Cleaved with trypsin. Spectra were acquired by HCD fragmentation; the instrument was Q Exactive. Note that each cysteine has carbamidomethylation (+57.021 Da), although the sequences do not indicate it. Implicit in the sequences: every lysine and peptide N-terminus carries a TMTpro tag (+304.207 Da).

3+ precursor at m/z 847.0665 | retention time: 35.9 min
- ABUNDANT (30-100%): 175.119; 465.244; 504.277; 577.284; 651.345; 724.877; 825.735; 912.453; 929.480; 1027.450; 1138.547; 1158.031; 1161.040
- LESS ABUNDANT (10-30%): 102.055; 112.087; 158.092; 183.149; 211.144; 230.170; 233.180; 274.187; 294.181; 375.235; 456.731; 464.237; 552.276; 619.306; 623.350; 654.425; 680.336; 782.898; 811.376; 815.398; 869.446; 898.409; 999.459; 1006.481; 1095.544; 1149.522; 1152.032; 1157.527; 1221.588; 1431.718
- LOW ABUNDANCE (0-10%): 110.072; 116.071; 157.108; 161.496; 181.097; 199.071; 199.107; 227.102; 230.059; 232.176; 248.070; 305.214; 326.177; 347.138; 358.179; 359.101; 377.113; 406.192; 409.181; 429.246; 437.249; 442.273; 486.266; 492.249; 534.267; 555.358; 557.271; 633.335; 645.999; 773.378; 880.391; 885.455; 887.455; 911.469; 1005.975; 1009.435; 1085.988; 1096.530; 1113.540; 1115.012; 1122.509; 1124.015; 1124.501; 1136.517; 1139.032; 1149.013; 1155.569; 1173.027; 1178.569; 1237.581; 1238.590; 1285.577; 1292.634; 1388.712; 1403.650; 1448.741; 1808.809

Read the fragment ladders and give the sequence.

With m/z 847.0665 and charge 3+, the precursor has a neutral mass of 2538.178 Da.

With water plus a proton (19.018) as the starting point, the y ladder from the C-terminus reads:
y1 175.119: +156.101 = R
y2 274.187: +99.068 = V
y3 375.235: +101.048 = T
y4 504.277: +129.042 = E
y5 619.306: +115.029 = D
y(n) 929.480: +310.174 = a gap, left open
y(n) 1155.569: +226.089 = a gap that could be E + P
Subtracting the last y ion from MH+: 1383.62 = a gap, left open

b series from the N-terminal end, starting value H+ (1.007):
b1 465.244: +464.237 = C(+57.02) with the terminal +304.21
b2 552.276: +87.032 = S
b3 651.345: +99.069 = V
b4 811.376: +160.031 = C(+57.02)
b5 898.409: +87.033 = S
b6 1027.450: +129.041 = E
b7 1124.501: +97.051 = P
b8 1237.581: +113.080 = L/I

Given the precursor mass, the b ion at 1237.581 and the y ion at 1155.569 break bonds that are 147.04 apart: M(+15.99)

The steps fix CSVCSEPLM[Oxidation]<gap 226.089><gap 310.174>DETVR, where a mass stands for residues that they leave open. L stands for leucine or isoleucine, which have the same mass.

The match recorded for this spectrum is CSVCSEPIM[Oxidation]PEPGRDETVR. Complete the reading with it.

Gap 226.089 -> PE (226.095)
Gap 310.174 -> PGR (310.175)
Whole peptide: calculated 2538.184 Da, measured 2538.178.

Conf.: 0.99
Fragment matches: 175.119 is y1; 274.187 is y2; 375.235 is y3; 504.277 is y4; 619.306 is y5; 929.480 is y8; 1155.569 is y10; 465.244 is b1; 552.276 is b2; 651.345 is b3; 811.376 is b4; 898.409 is b5; 1027.450 is b6; 1124.501 is b7; 1237.581 is b8; 157.108 is y1-H2O; 158.092 is y1-NH3; 486.266 is y4-H2O; 815.398 is y7-NH3; 911.469 is y8-H2O; 912.453 is y8-NH3; 456.731 is y8-NH3++; 1138.547 is y10-NH3; 1285.577 is y11-NH3; 1448.741 is y13-CH4SO; 534.267 is b2-H2O; 633.335 is b3-H2O; 880.391 is b5-H2O; 1009.435 is b6-H2O; 437.249 is a1; 623.350 is a3; 999.459 is a6; 825.735 is precursor-CH4SO+++; 183.149 is internal-PI-CO; 199.107 is internal-EP-CO; 211.144 is internal-PI; 227.102 is internal-EP; 230.059 is internal-CS-H2O; 248.070 is internal-CS; 347.138 is internal-SVC; 358.179 is internal-PIM[Oxidation]; 359.101 is internal-CSE-H2O; 377.113 is internal-CSE; 102.055 is E immonium; 112.087 is R-NH3 immonium; 305.214 is cleaved tag; 1238.590 is b8 isotope